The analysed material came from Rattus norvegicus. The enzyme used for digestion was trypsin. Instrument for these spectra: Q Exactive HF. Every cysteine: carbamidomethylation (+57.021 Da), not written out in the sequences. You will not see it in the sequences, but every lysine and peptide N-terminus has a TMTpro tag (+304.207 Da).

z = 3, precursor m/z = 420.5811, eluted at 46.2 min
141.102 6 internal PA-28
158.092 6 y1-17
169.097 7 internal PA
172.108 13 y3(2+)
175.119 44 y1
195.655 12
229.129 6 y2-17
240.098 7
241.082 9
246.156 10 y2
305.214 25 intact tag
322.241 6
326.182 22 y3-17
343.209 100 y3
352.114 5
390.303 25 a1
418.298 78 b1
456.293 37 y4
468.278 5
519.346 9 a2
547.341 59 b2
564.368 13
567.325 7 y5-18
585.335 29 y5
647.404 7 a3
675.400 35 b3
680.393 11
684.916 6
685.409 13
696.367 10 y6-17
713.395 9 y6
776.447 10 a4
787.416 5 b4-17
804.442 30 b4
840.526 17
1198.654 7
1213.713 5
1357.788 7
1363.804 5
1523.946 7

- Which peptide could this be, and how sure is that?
  IEQELPAR
P(correct): 0.99
Runners-up: nothing close